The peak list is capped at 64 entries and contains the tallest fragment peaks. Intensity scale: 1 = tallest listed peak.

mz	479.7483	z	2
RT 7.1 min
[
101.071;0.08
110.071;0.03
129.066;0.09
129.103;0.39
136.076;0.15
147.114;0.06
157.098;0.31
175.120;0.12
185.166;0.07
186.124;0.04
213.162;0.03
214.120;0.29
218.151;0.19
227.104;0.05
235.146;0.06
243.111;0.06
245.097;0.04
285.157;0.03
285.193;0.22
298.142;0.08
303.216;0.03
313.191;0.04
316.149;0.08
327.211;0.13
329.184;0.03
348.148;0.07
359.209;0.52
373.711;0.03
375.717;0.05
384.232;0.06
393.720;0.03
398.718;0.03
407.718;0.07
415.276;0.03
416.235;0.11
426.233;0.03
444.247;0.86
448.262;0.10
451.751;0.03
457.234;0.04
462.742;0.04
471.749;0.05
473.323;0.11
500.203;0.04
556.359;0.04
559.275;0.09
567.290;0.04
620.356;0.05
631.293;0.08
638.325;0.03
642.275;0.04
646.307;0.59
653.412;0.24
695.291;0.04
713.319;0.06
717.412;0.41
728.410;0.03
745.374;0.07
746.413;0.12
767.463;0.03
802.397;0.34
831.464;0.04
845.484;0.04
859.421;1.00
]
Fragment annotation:
147.114,y1 +K
218.151,y2 +A
444.247,y4 +PE
559.275,y5 +D
646.307,y6 +S
745.374,y7 +V
802.397,y8 +G
859.421,y9 +G
157.098,b2 +VG
214.120,b3 +G
313.191,b4 +V
329.184,y3-H2O
426.233,y4-H2O
129.103,a2
186.124,a3
285.193,a4
227.104,internal-PE
298.142,internal-PEA
Candidates: {"VGGVSDPEAK": "very strong, 99%"}
PTMs: none | Monoisotopic mass: 957.4767 Da | Mass error: +5.5 ppm | Share of listed intensity explained: 56% | Species: Acididesulfobacillus acetoxydans | Observed mass: 957.482 Da | Order not fixed by the main ion series: P7-E8

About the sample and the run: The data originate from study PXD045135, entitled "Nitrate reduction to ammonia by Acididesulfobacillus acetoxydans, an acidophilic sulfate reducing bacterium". Taxonomy: Acididesulfobacillus acetoxydans. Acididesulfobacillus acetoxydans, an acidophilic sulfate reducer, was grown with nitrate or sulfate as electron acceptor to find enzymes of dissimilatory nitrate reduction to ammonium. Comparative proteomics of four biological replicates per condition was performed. Sample conditions: strain: DSM 29876; material: cells; medium: anoxic basal medium with glycerol and yeast extract; time: mid-exponential phase; treatment: nitrate as electron acceptor (20 mM nitrate). Protease used: trypsin. Which instrument and fragmentation? Orbitrap Exploris 480 and HCD.